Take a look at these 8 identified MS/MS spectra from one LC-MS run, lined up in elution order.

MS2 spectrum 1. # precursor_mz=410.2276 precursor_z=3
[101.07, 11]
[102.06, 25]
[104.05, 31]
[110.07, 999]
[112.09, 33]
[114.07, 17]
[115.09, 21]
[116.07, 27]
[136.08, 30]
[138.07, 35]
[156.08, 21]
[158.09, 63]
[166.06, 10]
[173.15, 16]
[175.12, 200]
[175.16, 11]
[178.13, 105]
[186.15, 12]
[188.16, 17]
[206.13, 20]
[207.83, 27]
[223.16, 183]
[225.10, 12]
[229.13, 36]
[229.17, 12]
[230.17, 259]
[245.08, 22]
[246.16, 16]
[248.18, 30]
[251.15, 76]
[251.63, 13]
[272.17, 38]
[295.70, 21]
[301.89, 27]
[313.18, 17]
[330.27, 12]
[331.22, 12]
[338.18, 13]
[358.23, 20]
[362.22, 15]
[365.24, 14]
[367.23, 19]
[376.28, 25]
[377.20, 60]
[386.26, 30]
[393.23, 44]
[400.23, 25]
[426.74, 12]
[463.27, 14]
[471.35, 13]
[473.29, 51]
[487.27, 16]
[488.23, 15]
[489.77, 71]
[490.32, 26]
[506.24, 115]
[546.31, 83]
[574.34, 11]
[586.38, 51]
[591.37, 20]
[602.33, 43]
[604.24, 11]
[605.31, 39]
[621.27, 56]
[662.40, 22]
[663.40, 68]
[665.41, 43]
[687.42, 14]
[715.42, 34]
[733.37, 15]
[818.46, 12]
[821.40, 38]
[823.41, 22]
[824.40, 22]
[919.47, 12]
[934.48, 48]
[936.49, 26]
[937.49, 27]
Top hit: HLK(tmt)DEMAR, probability 99%
Source protein: Desmin (Des, P31001)
Fragment ions: Imm-E 102.06, Imm-M 104.05, Imm-H 110.07, Imm-R-NH3 112.09, y1-NH3+ 158.09, y1+ 175.12, a2+ 223.16, y2-NH3+ 229.13, whole tag 230.17, internal-DE 245.08, y2+ 246.16, b2+ 251.15, b3-H2O++ 295.70, b4++ 362.22, y3+ 377.20, b5++ 426.74, internal-LK(tmt) 471.35, internal-K(tmt)D 473.29, y4-H2O+ 488.23, y6++ 489.77, y4+ 506.24, y7++ 546.31, internal-LK(tmt)D 586.38, internal-K(tmt)DE 602.33, y5-NH3+ 604.24, y5+ 621.27, internal-LK(tmt)DE 715.42, internal-K(tmt)DEM 733.37

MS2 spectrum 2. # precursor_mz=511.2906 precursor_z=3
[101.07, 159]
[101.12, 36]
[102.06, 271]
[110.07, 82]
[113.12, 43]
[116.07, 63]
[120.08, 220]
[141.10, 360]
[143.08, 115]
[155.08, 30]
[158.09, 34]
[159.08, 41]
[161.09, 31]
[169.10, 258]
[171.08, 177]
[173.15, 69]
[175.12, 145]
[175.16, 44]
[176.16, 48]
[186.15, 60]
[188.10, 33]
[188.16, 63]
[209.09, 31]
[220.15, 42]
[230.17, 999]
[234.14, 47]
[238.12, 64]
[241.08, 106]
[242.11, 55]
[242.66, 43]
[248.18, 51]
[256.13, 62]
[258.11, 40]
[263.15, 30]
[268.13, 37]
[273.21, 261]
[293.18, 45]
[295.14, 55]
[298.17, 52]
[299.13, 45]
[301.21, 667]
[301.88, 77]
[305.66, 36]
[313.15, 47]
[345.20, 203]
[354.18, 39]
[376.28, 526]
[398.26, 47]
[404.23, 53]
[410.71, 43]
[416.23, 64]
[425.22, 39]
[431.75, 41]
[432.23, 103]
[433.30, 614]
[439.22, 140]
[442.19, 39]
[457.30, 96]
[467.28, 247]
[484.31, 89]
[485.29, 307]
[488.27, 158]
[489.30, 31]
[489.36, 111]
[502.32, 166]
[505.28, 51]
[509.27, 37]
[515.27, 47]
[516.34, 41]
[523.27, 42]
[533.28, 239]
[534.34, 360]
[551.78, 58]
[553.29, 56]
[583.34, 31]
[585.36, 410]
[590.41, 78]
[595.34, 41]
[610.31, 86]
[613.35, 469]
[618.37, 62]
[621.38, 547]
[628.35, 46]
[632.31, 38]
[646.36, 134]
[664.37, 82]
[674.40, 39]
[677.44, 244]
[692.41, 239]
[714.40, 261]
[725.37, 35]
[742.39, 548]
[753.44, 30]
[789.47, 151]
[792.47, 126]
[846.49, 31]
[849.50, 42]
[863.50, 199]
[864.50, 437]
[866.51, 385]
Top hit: (tmt)-APSQEPASTGK(tmt) isolated at M+1, probability 99%
Source protein: Unconventional myosin-XVIIIa (Myo18a, A0A4Y5WWJ7)
Fragment ions: Imm-Q 101.07, Imm-E 102.06, whole tag 230.17, internal-PAS-H2O 238.12, internal-PAS 256.13, a1+ 273.21, internal-PSQ-H2O 295.14, b1+ 301.21, internal-PSQ 313.15, y1+ 376.28, b2+ 398.26, y2+ 433.30, internal-PSQE 442.19, a3+ 457.30, b3-H2O+ 467.28, b3+ 485.29, precursor-NH3+++ 505.28, y3-H2O+ 516.34, y3+ 534.34, a4+ 585.36, b4-H2O+ 595.34, b4+ 613.35, y4+ 621.38, y5-H2O+ 674.40, y5+ 692.41, a5+ 714.40, b5-NH3+ 725.37, b5+ 742.39, y6+ 789.47

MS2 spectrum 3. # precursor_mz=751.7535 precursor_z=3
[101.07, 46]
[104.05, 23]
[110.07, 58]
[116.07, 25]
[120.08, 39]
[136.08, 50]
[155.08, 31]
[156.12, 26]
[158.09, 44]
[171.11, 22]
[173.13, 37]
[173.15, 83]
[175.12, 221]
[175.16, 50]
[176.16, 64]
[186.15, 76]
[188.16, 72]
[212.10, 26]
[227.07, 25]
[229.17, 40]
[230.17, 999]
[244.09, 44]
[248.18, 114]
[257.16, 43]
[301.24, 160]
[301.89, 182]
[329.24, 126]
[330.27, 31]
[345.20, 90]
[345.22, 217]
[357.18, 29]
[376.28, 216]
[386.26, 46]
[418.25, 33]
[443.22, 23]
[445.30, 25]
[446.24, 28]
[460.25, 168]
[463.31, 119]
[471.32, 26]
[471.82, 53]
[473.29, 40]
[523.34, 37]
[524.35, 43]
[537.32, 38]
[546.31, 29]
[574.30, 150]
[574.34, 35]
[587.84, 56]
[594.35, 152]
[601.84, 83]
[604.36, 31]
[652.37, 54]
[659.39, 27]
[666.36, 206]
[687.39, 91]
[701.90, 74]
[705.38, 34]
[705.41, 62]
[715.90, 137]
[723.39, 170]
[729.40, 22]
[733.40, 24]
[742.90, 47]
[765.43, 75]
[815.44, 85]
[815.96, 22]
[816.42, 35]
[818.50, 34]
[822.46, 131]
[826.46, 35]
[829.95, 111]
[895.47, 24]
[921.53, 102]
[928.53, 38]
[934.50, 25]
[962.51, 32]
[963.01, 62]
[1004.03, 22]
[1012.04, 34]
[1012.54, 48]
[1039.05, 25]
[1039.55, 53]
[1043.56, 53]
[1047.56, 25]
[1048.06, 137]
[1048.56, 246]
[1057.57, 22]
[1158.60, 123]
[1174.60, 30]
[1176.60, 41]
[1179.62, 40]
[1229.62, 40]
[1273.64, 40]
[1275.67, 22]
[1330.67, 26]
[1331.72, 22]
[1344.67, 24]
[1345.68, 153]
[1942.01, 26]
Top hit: (tmt)-VGSENK(tmt)EEVVEMSK(tmt) isolated at M+1, probability 99%
Source protein: Serine/threonine/tyrosine-interacting-like protein 2 (Styxl2, Q148W8)
Fragment ions: Imm-M 104.05, whole tag 230.17, a1+ 301.24, b1+ 329.24, y1+ 376.28, b2+ 386.26, a3+ 445.30, y2+ 463.31, b3+ 473.29, b6++ 537.32, y3+ 594.35, b7++ 601.84, b8++ 666.36, y4-H2O+ 705.38, b9++ 715.90, y4+ 723.39, b10++ 765.43, y5+ 822.46, b11++ 829.95, b12++ 895.47, y6+ 921.53, y13++ 962.51, y13++ iso1 963.01, y8+ 1179.62, b8+ 1331.72

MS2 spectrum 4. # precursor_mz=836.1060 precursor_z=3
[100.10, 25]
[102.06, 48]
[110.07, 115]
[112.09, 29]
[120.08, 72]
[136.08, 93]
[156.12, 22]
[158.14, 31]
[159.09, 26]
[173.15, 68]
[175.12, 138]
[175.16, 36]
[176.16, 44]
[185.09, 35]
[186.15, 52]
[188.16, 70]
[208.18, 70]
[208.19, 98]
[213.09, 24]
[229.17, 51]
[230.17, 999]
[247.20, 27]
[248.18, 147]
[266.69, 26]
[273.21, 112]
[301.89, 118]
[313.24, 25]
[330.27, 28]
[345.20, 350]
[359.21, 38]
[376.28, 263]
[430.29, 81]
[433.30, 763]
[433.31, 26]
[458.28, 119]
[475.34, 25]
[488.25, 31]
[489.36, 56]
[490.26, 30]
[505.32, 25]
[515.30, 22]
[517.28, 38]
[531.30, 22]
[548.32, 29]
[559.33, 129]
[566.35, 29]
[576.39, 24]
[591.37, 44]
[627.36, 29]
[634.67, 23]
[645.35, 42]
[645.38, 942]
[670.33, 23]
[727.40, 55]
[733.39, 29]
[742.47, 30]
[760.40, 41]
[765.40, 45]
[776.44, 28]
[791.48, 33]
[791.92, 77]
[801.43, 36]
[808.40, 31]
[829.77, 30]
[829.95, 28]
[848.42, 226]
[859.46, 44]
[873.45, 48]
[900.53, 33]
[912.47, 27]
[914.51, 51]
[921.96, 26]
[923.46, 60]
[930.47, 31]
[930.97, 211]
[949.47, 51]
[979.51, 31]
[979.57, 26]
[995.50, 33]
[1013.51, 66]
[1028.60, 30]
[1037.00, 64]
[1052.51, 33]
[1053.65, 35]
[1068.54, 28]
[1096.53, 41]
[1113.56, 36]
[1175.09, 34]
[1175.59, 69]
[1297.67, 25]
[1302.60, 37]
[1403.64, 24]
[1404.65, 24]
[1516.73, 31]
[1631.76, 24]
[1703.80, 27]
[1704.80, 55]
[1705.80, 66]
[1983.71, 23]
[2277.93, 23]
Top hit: (tmt)-DLTSSDTFK(tmt)EYDPDGK(tmt) isolated at M+1, probability 99%
Fragment ions: Imm-E 102.06, Imm-F 120.08, Imm-Y 136.08, internal-DP-CO 185.09, internal-DP 213.09, whole tag 230.17, b1+ 345.20, y1+ 376.28, a2+ 430.29, y2+ 433.30, b2+ 458.28, y3-NH3+ 531.30, y3+ 548.32, b3+ 559.33, y4-H2O+ 627.36, y4+ 645.38, b9++ 727.40, b5+ 733.39, y5+ 760.40, internal-K(tmt)EYD 765.40, b10++ 791.92, precursor-H2O+++ 829.77, b6+ 848.42, b11++ 873.45, b12-H2O++ 921.96, y6+ 923.46, y12++ 930.47, b12++ 930.97, b7+ 949.47, b14++ 1037.00, y7+ 1052.51, a8+ 1068.54, b8+ 1096.53

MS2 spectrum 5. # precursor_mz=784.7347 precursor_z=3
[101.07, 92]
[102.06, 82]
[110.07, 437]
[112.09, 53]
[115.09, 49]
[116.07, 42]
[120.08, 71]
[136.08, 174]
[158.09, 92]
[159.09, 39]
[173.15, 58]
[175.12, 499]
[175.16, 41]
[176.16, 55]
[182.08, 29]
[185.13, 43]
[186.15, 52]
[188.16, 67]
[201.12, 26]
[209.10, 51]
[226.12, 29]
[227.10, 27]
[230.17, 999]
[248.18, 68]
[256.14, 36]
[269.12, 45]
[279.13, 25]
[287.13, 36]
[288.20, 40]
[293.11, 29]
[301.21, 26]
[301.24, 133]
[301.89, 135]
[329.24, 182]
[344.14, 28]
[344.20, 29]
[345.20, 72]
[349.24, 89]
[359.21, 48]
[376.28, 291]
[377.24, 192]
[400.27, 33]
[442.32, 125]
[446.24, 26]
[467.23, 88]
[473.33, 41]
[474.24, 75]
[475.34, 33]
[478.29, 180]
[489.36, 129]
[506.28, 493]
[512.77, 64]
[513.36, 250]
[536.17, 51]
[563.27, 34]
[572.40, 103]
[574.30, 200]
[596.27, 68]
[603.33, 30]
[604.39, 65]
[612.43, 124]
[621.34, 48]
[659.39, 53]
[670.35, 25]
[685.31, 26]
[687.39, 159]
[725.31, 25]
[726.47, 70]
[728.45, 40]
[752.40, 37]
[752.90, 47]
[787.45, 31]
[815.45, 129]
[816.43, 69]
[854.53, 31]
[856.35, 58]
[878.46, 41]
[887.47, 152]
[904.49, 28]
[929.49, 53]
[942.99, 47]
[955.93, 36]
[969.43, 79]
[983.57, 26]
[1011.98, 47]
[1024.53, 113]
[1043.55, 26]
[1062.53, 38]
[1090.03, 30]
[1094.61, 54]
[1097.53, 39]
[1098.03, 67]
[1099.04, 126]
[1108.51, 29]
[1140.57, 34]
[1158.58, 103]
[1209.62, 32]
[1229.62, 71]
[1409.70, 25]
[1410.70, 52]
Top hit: (tmt)-VLAVNQENERLMEEYER isolated at M+1, probability 99%
Source protein: Alpha-actinin-2 (Actn2, Q9JI91)
Fragment ions: Imm-Q 101.07, Imm-E 102.06, Imm-R-NH3 112.09, Imm-Y 136.08, y1-NH3+ 158.09, y1+ 175.12, whole tag 230.17, y2-NH3+ 287.13, a1+ 301.24, b1+ 329.24, b2+ 442.32, y3+ 467.23, b3+ 513.36, y8++ 563.27, y4+ 596.27, b4+ 612.43, y5+ 725.31, b5+ 726.47, b6+ 854.53, y6+ 856.35, b13++ 878.46, b14++ 942.99, y7+ 969.43, b7+ 983.57, y16++ 1011.98, b15++ 1024.53, y8-NH3+ 1108.51

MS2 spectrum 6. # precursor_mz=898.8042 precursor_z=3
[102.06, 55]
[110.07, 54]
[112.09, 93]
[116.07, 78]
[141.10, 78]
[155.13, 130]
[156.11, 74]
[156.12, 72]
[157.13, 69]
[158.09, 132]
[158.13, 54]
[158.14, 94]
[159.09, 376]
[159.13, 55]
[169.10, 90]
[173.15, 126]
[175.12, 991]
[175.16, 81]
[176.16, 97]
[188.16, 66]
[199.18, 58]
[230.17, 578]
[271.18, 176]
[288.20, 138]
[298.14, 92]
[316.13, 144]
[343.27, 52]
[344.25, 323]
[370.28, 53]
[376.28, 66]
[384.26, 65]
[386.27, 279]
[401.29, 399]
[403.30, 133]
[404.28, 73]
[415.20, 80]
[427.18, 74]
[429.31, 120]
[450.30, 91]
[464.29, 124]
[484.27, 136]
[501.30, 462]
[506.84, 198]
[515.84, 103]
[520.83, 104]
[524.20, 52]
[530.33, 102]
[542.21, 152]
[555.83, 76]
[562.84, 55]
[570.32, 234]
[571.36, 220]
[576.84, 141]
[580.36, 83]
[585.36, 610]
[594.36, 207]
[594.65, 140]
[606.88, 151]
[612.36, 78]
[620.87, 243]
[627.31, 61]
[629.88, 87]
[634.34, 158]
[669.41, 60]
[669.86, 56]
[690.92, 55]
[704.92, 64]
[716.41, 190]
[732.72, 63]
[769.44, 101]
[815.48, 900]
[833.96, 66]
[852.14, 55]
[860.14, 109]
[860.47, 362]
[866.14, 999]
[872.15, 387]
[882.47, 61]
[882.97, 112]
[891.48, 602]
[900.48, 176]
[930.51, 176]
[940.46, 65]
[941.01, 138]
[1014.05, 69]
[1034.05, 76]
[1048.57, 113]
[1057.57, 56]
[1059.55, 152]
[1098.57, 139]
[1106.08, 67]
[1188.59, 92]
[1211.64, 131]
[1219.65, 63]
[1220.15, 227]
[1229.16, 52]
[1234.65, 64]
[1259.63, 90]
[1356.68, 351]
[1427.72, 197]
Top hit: (tmt)-RDS(ph)K(tmt)LEAPAEEDVWEILR, probability 99%
Source protein: Myosin-binding protein C, cardiac-type (Mybpc3, O70468)
Fragment ions: Imm-E 102.06, Imm-R-NH3 112.09, internal-AP-CO 141.10, y1-NH3+ 158.09, Imm-W 159.09, internal-AP 169.10, y1+ 175.12, whole tag 230.17, y2-NH3+ 271.18, y2+ 288.20, internal-EAP 298.14, internal-WE 316.13, y3-NH3+ 384.26, b1+ 386.27, y3+ 401.29, internal-VWE 415.20, internal-PAEE 427.18, b4-H3PO4++ 464.29, b2-NH3+ 484.27, b2+ 501.30, b5-H3PO4++ 520.83, y4+ 530.33, internal-PAEED 542.21, b3-H3PO4+ 570.32, b6-H3PO4++ 585.36, b7-H3PO4++ 620.87, b6++ 634.34, b8-H3PO4++ 669.41, b7++ 669.86, b9-H3PO4++ 704.92, y5+ 716.41, b10-H3PO4++ 769.44, y6+ 815.48, b11-H3PO4++ 833.96, precursor-H3PO4+++ 866.14, b12-H3PO4++ 891.48, y7+ 930.51, b12++ 940.46, b13-H3PO4++ 941.01, y15++ 1014.05, b14-H3PO4++ 1034.05, y16-H3PO4++ 1048.57, y8+ 1059.55, b15-H3PO4++ 1098.57, y17-H3PO4++ 1106.08, y9+ 1188.59, y10+ 1259.63, y11+ 1356.68, y12+ 1427.72

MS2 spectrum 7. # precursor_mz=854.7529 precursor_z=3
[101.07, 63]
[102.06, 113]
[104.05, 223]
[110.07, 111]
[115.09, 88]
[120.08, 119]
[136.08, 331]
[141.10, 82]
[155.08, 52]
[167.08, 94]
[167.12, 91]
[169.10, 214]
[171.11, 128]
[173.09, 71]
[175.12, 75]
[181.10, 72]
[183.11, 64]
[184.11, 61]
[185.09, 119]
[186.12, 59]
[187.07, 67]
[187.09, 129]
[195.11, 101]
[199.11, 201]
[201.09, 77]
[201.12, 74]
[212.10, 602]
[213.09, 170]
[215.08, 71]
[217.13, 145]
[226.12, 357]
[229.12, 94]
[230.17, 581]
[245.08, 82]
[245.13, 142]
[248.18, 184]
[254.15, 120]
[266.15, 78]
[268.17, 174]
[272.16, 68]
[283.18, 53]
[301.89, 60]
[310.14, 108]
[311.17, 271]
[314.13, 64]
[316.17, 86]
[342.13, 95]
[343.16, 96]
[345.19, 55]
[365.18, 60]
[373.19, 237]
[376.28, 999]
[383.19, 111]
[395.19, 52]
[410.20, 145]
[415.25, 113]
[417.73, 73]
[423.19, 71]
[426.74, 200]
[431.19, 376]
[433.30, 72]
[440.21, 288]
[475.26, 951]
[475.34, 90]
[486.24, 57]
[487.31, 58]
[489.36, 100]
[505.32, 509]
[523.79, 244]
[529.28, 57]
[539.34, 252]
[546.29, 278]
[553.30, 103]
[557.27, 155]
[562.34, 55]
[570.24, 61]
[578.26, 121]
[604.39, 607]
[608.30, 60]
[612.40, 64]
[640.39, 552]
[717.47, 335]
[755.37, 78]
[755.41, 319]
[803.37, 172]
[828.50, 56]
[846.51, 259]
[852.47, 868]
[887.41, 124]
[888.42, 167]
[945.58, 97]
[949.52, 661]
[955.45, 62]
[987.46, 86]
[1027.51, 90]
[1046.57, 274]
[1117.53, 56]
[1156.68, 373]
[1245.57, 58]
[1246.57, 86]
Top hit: AEPTPSPQFPFADMPPPDTYK(tmt), probability 90%
Source protein: Titin (Ttn, A2ASS6)
Fragment ions: Imm-Q 101.07, Imm-E 102.06, Imm-M 104.05, Imm-F 120.08, Imm-Y 136.08, a2+ 173.09, b2+ 201.09, whole tag 230.17, internal-PPD 310.14, internal-PDT 314.13, internal-PFA 316.17, internal-PQF 373.19, y1+ 376.28, internal-PTPS 383.19, internal-PSPQ 410.20, y5-H2O++ 417.73, y5++ 426.74, internal-PFAD 431.19, y6++ 475.26, y7++ 523.79, y2+ 539.34, internal-PSPQF 557.27, internal-PTPSPQ 608.30, y3+ 640.39, y4+ 755.41, y5+ 852.47, y6+ 949.52, b9+ 955.45, y7+ 1046.57

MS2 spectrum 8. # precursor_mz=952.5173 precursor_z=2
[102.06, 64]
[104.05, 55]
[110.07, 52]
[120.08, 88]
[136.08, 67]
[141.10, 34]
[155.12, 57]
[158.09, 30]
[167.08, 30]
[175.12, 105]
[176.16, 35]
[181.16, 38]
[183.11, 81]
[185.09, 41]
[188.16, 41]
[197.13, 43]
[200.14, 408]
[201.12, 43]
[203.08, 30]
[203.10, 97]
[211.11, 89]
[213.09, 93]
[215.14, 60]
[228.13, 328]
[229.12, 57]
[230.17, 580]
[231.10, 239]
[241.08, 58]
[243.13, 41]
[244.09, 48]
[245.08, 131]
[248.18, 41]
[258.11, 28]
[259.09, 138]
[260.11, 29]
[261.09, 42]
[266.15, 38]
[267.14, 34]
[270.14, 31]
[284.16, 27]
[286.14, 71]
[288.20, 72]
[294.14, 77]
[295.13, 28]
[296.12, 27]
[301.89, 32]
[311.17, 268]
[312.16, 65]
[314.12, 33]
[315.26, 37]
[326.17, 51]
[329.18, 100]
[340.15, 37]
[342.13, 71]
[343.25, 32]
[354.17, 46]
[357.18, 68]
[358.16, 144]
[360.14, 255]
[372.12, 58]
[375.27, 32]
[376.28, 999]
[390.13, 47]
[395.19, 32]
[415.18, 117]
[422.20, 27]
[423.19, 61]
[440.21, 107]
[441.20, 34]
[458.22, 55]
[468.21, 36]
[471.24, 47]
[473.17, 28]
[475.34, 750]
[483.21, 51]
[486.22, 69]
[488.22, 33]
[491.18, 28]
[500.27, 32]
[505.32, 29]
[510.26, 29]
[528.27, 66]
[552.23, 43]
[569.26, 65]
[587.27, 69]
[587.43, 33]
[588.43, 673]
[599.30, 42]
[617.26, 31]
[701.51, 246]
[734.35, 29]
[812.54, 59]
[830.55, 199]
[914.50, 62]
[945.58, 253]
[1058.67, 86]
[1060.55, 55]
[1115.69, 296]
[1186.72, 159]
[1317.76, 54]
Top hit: NLTEEMAGLDEIIVK(tmt), probability 99%
Source protein: Myosin-7 (Myh7, Q91Z83)
Fragment ions: Imm-E 102.06, Imm-M 104.05, internal-LT-H2O 197.13, a2+ 200.14, internal-LD-CO 201.12, internal-MA 203.08, internal-TE-CO 203.10, b2-NH3+ 211.11, internal-TE-H2O 213.09, internal-LT 215.14, b2+ 228.13, internal-LD 229.12, whole tag 230.17, internal-TE 231.10, internal-EE-H2O 241.08, internal-EI 243.13, internal-DE 245.08, internal-EE 259.09, internal-MAG 260.11, internal-EM 261.09, internal-GLD 286.14, b3-H2O+ 311.17, b3-NH3+ 312.16, b3+ 329.18, internal-LDE-H2O 340.15, internal-TEE-H2O 342.13, internal-AGLD 357.18, internal-LDE 358.16, internal-TEE 360.14, internal-EEM-H2O 372.12, y1+ 376.28, internal-EEM 390.13, internal-GLDE 415.18, b4-H2O+ 440.21, b4-NH3+ 441.20, b4+ 458.22, internal-LDEI 471.24, y2+ 475.34, internal-TEEM 491.18, b5-H2O+ 569.26, b5+ 587.27, y3+ 588.43, y4+ 701.51, y5-H2O+ 812.54, y5+ 830.55, y6+ 945.58, y7+ 1058.67, y8+ 1115.69, y9+ 1186.72, y10+ 1317.76

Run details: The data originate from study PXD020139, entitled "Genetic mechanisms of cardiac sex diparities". The sample comes from Mus musculus. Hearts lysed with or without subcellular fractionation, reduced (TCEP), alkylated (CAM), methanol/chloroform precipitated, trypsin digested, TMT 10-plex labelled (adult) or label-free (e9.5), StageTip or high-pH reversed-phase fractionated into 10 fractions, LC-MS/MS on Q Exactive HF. Recorded for this sample: material: heart; mixed conditions: sexes and strains or genotypes in one TMT set; fraction: 3. Digest: trypsin. Acquisition details: instrument Q Exactive HF, fragmentation HCD.